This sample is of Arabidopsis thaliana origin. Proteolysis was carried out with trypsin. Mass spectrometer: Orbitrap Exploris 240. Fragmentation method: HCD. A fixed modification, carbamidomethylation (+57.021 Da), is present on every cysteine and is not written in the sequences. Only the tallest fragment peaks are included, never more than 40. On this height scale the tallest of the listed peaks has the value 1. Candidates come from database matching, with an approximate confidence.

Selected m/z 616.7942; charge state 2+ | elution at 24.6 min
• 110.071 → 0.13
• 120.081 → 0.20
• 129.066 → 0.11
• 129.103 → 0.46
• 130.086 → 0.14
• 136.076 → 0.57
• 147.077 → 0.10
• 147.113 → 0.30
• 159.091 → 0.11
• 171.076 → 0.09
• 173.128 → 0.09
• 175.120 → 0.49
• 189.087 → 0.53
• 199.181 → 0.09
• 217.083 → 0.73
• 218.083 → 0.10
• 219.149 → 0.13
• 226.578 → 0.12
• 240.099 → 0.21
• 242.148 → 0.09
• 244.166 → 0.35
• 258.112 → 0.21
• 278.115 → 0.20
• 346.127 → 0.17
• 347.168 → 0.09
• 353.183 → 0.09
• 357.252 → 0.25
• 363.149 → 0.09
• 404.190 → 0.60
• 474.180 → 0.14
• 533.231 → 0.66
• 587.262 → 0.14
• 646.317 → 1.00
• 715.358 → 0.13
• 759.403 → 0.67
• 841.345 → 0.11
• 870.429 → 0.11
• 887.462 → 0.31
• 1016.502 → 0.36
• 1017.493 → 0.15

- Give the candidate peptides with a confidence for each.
  1. SEEQLLEGGDR, probability 0.99

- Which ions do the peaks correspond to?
  y1 = 175.120 | y3 = 347.168 | y4 = 404.190 | y5 = 533.231 | y6 = 646.317 | y7 = 759.403 | y8 = 887.462 | y9 = 1016.502 | b2 = 217.083 | b3 = 346.127 | b4 = 474.180 | b5 = 587.262 | y5-H2O++ = 258.112 | y8-NH3 = 870.429 | a2 = 189.087 | QL internal = 242.148